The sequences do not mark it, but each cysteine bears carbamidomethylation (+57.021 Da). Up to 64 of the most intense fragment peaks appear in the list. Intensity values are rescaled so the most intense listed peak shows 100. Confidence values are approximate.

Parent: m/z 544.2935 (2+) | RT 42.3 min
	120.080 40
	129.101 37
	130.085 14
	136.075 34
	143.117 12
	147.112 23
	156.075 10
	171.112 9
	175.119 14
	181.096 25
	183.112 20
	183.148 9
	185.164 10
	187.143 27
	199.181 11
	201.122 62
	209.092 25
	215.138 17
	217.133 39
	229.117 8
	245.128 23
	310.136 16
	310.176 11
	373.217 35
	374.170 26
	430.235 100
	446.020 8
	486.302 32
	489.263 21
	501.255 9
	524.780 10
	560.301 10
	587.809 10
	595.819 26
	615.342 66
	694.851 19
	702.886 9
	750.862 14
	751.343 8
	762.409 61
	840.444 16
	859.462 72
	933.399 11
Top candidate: EVPFEIPTR, near certain
Modified residues: none; Precursor error: +1.4 ppm; Bond coverage: 6 of 8; Taxon: Caenorhabditis elegans; Order not shown by the fragments: E1-V2, P7-T8
Labelled peaks: {"immonium F": 120.080, "y1": 175.119, "a2": 201.122, "internal PF-28": 217.133, "b2": 229.117, "internal PF": 245.128, "y3": 373.217, "internal PFE": 374.170, "y7^2": 430.235, "y4": 486.302, "y5": 615.342, "y6": 762.409, "y7": 859.462}

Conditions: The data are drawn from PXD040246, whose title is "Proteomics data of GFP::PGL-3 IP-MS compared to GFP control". Taxon: Caenorhabditis elegans. Conditions of this sample: material: embryos; treatment: heat stress (26 °C); extract: GFP-Trap immunoprecipitation. Cleaved with trypsin. The instrument in this experiment was Orbitrap Exploris 480; ions were fragmented by HCD.